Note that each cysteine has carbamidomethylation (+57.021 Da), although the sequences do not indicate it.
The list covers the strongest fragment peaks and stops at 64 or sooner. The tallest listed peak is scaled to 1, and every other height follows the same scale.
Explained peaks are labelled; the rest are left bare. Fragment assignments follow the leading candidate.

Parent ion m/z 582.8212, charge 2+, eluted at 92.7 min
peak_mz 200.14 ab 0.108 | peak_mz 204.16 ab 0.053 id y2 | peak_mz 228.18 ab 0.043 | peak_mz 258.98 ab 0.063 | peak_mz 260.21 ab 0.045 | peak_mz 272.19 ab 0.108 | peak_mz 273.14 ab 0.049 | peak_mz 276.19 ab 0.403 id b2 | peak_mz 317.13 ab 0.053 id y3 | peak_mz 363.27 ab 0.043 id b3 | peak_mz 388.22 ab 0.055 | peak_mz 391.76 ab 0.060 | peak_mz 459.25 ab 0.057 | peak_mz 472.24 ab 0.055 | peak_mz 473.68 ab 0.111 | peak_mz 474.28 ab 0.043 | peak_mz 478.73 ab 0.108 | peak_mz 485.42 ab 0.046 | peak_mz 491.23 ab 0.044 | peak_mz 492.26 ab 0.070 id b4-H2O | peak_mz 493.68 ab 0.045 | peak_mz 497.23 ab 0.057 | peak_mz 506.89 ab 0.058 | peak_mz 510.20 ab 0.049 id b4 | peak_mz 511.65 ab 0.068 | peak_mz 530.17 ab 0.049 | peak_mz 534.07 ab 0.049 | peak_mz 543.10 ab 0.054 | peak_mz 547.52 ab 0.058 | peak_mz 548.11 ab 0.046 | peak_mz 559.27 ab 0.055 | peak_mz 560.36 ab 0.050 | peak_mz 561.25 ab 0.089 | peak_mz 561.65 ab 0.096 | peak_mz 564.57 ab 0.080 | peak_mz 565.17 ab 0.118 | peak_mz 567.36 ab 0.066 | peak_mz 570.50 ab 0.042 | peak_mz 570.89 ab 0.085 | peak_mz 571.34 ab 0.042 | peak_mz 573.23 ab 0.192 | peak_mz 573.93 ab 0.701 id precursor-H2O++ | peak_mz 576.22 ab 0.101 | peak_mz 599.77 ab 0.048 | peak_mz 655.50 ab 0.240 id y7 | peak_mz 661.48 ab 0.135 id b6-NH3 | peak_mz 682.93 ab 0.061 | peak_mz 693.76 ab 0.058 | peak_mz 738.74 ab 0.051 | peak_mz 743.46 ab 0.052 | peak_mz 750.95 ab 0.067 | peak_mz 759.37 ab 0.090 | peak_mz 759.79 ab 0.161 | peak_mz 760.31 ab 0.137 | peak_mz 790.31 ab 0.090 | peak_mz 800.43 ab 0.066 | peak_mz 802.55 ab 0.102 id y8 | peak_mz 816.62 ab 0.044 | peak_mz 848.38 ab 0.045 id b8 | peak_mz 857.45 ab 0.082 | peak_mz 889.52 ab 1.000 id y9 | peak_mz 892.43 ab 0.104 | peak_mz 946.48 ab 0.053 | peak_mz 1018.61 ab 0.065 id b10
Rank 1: FQSFPAGLLGK 99%
Chemical formula: C56H85N13O14; Calculated mass: 1163.6339 Da; Precursor mass error: -5.2 ppm; Share of listed intensity explained: 45%; From protein: Magnesium transporter (AB1Y20_021554, A0AB34JMI6); Location: 496-506; Neutral mass: 1163.628 Da; Residues whose order the peaks leave open: F1-Q2, P5-L8

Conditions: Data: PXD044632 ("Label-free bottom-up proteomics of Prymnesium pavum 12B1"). The specimen is from Prymnesium parvum. Recorded for this sample: strain: 12B1; material: lyophilized cell pellet; extract: tryptic peptides (urea/SDS lysate). The protease here was trypsin. The measurements used Orbitrap Fusion as the mass spectrometer and CID for fragmentation. Fragment m/z values are accurate only to about 0.5.